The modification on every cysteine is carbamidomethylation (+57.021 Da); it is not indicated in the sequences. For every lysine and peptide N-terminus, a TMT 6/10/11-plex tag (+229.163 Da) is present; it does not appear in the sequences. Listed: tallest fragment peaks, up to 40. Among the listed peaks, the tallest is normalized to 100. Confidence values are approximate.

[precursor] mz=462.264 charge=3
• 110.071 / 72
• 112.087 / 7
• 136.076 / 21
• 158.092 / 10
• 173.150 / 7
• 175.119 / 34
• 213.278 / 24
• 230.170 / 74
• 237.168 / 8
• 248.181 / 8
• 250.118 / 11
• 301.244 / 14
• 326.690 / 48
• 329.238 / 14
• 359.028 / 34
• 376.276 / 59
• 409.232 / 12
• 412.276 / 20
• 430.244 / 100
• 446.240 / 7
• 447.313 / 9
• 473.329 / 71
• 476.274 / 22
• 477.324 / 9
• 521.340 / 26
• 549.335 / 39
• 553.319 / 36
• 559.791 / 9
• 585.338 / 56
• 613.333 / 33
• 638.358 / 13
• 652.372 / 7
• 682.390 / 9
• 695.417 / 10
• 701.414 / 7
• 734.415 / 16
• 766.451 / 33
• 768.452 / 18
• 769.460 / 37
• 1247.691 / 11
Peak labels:
376.276 → y1 +K
473.329 → y2 +P
237.168 → y2++
701.414 → y4 +NN
329.238 → b1 +V
476.274 → b2 +M[Oxidation]
613.333 → b3 +H
412.276 → b2-CH4SO
549.335 → b3-CH4SO
734.415 → b5-CH4SO
301.244 → a1
585.338 → a3
110.071 → H immonium
230.170 → intact tag
Proposed peptide: VM[Oxidation]HANNPK
Certainty: almost certain, 99%
Mods: oxidation on M2; Elemental formula: C54[13C]8H103N15[15N]2O16S; Calculated mass: 1383.7698 Da; Intensity explained: 48%; Bonds covered: 6 of 7; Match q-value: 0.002; Organism: Homo sapiens; Neutral mass: 1383.770 Da

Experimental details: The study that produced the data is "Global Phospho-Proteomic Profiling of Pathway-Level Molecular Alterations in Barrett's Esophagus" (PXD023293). The material is from Homo sapiens. Recorded for this sample: material: esophageal biopsy; multiplexed: Barrett's esophagus, paired adjacent normal and non-Barrett's control biopsies. Digestion enzyme: trypsin. Source instrument: Q Exactive HF-X. Where isotope peaks gave a fragment's charge, it was converted to its singly charged m/z.